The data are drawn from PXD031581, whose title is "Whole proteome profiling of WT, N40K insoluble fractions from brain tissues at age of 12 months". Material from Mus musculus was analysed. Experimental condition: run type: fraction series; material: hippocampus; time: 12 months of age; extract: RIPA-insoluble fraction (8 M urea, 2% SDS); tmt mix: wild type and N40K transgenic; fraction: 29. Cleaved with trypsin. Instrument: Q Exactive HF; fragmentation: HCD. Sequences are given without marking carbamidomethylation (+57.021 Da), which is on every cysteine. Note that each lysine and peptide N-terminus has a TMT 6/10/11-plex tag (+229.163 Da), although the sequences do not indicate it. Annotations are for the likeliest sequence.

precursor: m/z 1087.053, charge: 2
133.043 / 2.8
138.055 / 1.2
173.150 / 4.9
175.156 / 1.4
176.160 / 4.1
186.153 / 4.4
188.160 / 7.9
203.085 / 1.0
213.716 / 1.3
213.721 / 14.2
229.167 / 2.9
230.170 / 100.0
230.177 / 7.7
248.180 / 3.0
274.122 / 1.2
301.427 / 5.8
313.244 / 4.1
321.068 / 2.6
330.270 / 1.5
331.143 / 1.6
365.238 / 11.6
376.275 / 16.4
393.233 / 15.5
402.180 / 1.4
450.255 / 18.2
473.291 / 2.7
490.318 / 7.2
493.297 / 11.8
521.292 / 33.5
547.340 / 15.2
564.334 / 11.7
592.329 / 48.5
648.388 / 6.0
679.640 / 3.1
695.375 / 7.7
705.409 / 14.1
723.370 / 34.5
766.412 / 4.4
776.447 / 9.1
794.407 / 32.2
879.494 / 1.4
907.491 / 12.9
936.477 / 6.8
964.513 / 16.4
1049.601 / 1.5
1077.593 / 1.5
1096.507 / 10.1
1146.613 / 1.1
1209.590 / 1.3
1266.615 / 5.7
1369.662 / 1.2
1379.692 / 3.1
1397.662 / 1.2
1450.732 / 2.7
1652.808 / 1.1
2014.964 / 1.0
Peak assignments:
- imm C(cam), 133.04
- internal-AM, 203.09
- intact tag, 230.17
- internal-IC, 274.12
- internal-CC, 321.07
- internal-GIC, 331.14
- a1+, 365.24
- y1+, 376.28
- b1+, 393.23
- b2+, 450.26
- y2-NH3+, 473.29
- y2+, 490.32
- a3+, 493.30
- b3+, 521.29
- y3+, 547.34
- a4+, 564.33
- b4+, 592.33
- y4+, 648.39
- a5+, 695.38
- y5+, 705.41
- b5+, 723.37
- a6+, 766.41
- y6+, 776.45
- b6+, 794.41
- a7+, 879.49
- b7+, 907.49
- y7+, 936.48
- b8+, 964.51
- a9+, 1049.60
- b9+, 1077.59
- y8+, 1096.51
- y9+, 1209.59
- y10+, 1266.62
- a11+, 1369.66
- y11+, 1379.69
- b11+, 1397.66
- y12+, 1450.73
- y14+, 1652.81
Putative peptide: YGAAMALGICCAGTGNK 99%
Formula: C86[13C]8H155N23[15N]2O27S3
Share of listed intensity explained: 87%
Bonds covered: 16 of 16
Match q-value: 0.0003
Protein: 26S proteasome non-ATPase regulatory subunit 1 (Psmd1, Q3TXS7)
Order taken from the database: none